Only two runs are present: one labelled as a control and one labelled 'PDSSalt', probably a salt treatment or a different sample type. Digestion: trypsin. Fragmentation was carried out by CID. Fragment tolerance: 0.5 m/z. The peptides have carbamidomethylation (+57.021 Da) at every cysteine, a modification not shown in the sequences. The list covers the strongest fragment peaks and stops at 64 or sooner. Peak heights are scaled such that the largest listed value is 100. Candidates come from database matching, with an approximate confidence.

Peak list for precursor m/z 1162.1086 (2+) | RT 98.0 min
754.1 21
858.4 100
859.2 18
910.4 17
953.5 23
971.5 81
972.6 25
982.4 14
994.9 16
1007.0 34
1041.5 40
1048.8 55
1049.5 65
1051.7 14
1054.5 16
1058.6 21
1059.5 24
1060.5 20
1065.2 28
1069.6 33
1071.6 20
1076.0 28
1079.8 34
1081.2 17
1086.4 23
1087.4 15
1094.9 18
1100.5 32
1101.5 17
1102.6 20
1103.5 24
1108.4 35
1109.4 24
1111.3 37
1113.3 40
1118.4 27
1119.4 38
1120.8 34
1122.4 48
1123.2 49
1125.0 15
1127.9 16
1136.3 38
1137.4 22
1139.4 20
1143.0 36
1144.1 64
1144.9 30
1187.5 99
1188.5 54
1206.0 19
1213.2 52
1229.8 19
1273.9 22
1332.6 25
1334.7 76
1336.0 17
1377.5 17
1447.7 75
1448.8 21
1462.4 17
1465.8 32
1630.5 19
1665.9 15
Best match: EGSGILTSMLFSELPISELTAK
Confidence in the match: strong
Modified residues: none
Precursor error: -0.1 ppm
Bond coverage: 7 of 21
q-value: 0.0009
Precursor neutral mass: 2322.203 Da
Residues whose order the peaks leave open: E1-T7, S8-M9, P15-K22
Labelled peaks:
858.4	y8
971.5	y9
1100.5	y10
1187.5	y11
1334.7	y12
1447.7	y13
1665.9	y15
1465.8	b14
953.5	y9-H2O
1118.4	b11-H2O
859.2	y8 isotope
972.6	y9 isotope
1101.5	y10 isotope
1188.5	y11 isotope
1448.8	y13 isotope